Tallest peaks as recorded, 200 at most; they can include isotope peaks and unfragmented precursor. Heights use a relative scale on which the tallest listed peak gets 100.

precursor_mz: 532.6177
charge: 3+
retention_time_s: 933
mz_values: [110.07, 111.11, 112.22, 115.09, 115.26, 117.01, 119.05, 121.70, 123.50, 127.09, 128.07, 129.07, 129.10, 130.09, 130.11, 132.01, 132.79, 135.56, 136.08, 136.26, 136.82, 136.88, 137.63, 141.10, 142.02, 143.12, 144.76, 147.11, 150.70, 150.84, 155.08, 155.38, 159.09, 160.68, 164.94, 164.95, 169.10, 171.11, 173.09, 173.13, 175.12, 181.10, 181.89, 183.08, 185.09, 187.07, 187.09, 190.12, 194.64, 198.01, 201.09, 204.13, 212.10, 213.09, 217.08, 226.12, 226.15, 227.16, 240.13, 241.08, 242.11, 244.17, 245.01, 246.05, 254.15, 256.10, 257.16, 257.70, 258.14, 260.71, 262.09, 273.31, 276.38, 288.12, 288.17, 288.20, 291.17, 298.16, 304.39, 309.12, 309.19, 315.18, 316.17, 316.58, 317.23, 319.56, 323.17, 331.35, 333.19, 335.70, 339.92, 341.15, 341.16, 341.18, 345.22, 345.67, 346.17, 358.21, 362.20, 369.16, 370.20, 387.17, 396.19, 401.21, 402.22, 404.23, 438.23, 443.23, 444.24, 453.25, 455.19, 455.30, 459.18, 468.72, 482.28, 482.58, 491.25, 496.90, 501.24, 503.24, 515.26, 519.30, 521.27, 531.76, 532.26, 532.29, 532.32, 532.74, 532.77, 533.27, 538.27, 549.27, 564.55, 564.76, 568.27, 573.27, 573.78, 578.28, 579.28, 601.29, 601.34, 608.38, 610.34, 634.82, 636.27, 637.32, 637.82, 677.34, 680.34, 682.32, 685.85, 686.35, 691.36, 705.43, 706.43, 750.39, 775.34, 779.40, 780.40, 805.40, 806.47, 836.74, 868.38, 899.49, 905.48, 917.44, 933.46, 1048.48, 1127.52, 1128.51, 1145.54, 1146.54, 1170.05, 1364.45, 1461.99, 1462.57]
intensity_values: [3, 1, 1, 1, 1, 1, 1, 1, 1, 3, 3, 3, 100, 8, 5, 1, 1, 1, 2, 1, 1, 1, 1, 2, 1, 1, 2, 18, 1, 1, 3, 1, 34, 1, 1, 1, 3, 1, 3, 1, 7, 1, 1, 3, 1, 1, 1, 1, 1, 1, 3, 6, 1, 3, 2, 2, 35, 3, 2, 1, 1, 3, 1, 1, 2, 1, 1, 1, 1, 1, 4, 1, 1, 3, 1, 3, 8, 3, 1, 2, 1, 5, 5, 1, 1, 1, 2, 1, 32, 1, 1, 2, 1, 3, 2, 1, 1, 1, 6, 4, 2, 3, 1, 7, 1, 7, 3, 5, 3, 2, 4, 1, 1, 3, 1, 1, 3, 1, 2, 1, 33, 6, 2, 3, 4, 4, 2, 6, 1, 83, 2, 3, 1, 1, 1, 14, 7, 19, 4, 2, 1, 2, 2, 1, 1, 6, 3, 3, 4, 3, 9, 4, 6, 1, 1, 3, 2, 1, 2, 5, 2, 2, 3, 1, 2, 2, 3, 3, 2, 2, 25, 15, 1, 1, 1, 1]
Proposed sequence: PKPKPN(+0.98)QNLSEASGK [moderate, 75%] or PKPKPNQ(+0.98)NLSEASGK [very weak, 20%]
Protein's organism: Homo sapiens | Observed mass: 1594.831 Da
Peak labels under the best match:
147.11 y1 +K
204.13 y2 +G
291.17 y3 +S
362.20 y4 +A
491.25 y5 +E
578.28 y6 +S
691.36 y7 +L
805.40 y8 +N
933.46 y9 +Q
1048.48 y10 +N(+0.98)
1145.54 y11 +P
573.27 y11(2+)
637.32 y12(2+) +K
685.85 y13(2+) +P
226.15 b2 +PK
905.48 b8
453.25 b8(2+)
129.10 y1-H2O
130.09 y1-NH3
173.09 y4-NH3(2+)
1128.51 y11-NH3
564.76 y11-NH3(2+)
677.34 y13-NH3(2+)
288.12 int SEA
341.15 int PN(+0.98)Q
341.18 int KPN(+0.98)
438.23 int PKPN(+0.98)
455.19 int PN(+0.98)QN
568.27 int PN(+0.98)QNL
680.34 int PKPN(+0.98)QN
130.11 y1-H2O+i
227.16 b2+i
573.78 y11(2+)+i
579.28 y6+i
637.82 y12(2+)+i
686.35 y13(2+)+i
1146.54 y11+i

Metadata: This sample is of Homo sapiens origin. Sample conditions: clinical group: histologically normal; time: adult; material: prostate; extract: basic reversed-phase peptide fractionation; method: basic reversed-phase fractionation, LTQ Orbitrap Elite; fraction: 13. Enzyme used for proteolysis: trypsin. Method used for fragmentation: HCD.